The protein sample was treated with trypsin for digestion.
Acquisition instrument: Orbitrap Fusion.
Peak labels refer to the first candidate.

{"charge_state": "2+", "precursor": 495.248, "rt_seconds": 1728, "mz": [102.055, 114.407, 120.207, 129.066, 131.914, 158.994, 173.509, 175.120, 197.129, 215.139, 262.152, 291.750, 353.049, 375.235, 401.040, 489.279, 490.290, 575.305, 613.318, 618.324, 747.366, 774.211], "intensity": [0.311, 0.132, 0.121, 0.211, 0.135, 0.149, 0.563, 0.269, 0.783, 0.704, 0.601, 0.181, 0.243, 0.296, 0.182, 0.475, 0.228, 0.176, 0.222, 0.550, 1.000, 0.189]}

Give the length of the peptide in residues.
It contains 8 residues.

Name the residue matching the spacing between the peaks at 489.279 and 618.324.
A gap of 129.045 fits glutamate (E), residue mass 129.043.

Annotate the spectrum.
  747.366 y6
  215.139 a2
  262.152 y2
  618.324 y5
  489.279 y4
  102.055 a1
  375.235 y3
  175.120 y1

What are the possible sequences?
#1 EIEENISR, probability 99%

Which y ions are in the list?
y1, y2, y3, y4, y5 and y6.

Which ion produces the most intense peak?
m/z 747.366 = y6; the last 6 residues (EENISR), charge 1+.

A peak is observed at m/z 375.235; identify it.
The peak at m/z 375.235 comes from y3, that is, the last 3 residues (ISR), charge 1+.

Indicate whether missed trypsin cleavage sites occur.
No missed cleavages.